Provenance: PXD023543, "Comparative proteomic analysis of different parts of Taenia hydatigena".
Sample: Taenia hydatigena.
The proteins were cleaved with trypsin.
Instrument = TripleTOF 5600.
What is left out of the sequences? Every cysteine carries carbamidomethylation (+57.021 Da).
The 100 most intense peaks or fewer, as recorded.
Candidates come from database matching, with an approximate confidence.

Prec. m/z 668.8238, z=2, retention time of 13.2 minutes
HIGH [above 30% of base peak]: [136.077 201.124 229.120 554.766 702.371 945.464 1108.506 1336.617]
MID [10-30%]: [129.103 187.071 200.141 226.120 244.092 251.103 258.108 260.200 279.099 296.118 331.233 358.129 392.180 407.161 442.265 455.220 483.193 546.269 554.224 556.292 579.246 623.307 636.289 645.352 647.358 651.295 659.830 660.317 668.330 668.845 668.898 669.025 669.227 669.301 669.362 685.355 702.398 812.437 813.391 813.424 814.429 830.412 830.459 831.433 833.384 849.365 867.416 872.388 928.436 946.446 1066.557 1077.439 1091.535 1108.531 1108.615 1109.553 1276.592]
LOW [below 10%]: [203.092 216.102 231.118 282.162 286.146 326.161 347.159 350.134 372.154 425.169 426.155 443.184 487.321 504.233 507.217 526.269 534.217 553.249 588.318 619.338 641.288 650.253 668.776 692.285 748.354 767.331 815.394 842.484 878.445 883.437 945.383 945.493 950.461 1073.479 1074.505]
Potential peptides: {"DIYDQGGEQALK": "99%"}
PTMs: none
Chemical formula: C57H89N15O22
Monoisotopic mass: 1335.6307 Da
Error: +1.8 ppm
Intensity explained: 38%
Backbone bonds with an ion: 7 of 11
Precursor neutral mass: 1335.633 Da
Order taken from the database: D1-I2, G7-Q9, L11-K12
Marked peaks: 129.103 y1-H2O; 136.077 imm(Y); 201.124 a2; 229.120 b2; 244.092 internal GGE; 260.200 y2; 331.233 y3; 392.180 b3; 442.265 y4-NH3; 507.217 b4; 554.766 y10^2; 645.352 y6; 659.830 precursor-H2O^2; 660.317 precursor-NH3^2; 685.355 y7-NH3; 692.285 b6; 702.371 y7; 812.437 y8-H2O; 813.424 y8-NH3; 928.436 y9-NH3; 945.464 y9; 1077.439 b10; 1108.531 y10